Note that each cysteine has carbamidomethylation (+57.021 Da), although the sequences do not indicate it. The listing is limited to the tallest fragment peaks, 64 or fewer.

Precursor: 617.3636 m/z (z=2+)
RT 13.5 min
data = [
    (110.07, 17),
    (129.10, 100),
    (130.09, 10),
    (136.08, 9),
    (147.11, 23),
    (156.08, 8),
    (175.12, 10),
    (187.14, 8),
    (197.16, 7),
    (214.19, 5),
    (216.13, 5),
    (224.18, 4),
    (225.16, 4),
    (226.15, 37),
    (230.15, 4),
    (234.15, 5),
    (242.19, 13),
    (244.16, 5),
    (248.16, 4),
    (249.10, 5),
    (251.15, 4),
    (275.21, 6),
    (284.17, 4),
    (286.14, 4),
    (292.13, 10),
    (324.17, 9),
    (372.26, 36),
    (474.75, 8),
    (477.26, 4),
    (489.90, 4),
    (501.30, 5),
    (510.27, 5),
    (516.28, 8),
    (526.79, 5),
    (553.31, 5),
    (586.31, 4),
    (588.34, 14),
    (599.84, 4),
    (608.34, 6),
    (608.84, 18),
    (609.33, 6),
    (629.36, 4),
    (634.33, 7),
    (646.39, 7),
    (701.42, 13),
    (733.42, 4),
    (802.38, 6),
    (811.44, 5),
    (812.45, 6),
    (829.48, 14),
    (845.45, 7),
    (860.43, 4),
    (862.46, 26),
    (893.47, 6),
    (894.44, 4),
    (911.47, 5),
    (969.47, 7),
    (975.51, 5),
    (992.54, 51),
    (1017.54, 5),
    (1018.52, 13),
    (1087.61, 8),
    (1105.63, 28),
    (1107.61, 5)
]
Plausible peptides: {"KLYQISEPKK": "high"}
Elemental formula: C57H96N14O16
Monoisotopic mass: 1232.7129 Da
Share of listed intensity explained: 69%
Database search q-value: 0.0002
Organism: Vibrio cholerae
Precursor neutral mass: 1232.713 Da
Order not shown by the fragments: none
Peak identities:
| m/z | ion |
|---|---|
| 147.11 | y(1) |
| 275.21 | y(2) |
| 372.26 | y(3) |
| 501.30 | y(4) |
| 588.34 | y(5) |
| 701.42 | y(6) |
| 829.48 | y(7) |
| 992.54 | y(8) |
| 1105.63 | y(9) |
| 553.31 | y(9)^2 |
| 242.19 | b(2) |
| 646.39 | b(5) |
| 733.42 | b(6) |
| 862.46 | b(7) |
| 1087.61 | b(9) |
| 129.10 | y(1)-H2O |
| 130.09 | y(1)-NH3 |
| 812.45 | y(7)-NH3 |
| 975.51 | y(8)-NH3 |
| 224.18 | b(2)-H2O |
| 225.16 | b(2)-NH3 |
| 516.28 | b(4)-NH3 |
| 629.36 | b(5)-NH3 |
| 845.45 | b(7)-NH3 |
| 214.19 | a(2) |
| 608.84 | prec-NH3^2 |
| 226.15 | internal PK |
| 292.13 | internal YQ |
| 136.08 | imm(Y) |

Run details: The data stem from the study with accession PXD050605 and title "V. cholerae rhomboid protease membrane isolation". The sample analysed here came from Vibrio cholerae O1 biovar El Tor str. N16961. The sample: strain: N16961; material: membrane fraction; fraction: gel band 10. The protease used was trypsin. The mass spectrometer used for acquisition was Orbitrap Fusion Lumos.